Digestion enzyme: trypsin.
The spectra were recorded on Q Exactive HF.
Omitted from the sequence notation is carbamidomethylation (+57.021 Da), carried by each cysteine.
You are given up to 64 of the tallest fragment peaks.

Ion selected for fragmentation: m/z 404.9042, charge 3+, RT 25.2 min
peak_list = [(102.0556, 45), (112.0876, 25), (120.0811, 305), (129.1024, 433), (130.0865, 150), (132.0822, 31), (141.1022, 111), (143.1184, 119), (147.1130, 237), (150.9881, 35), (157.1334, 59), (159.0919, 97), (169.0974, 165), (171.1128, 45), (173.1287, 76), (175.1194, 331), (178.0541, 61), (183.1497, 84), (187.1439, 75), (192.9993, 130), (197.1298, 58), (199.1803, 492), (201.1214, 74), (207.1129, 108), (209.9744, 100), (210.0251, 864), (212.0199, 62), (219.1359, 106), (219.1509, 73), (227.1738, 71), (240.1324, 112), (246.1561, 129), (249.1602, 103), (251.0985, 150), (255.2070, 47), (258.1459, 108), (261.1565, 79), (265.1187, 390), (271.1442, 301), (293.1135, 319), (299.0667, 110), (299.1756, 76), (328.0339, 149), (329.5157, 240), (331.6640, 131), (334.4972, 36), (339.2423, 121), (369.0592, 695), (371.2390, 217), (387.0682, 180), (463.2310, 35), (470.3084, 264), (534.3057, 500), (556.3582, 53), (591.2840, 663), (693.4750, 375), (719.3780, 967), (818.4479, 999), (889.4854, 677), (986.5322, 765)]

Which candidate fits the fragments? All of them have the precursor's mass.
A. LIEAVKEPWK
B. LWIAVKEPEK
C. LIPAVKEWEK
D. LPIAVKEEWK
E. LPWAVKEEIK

Answer: C, LIPAVKEWEK.

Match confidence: 0.99
Peak annotations:
102.0556	imm E
129.1024	y1-H2O
130.0865	y1-NH3
147.1130	y1
159.0919	imm W
199.1803	a2
227.1738	b2
258.1459	y2-H2O
329.5157	y8^3
591.2840	y4
719.3780	y5
818.4479	y6
889.4854	y7
986.5322	y8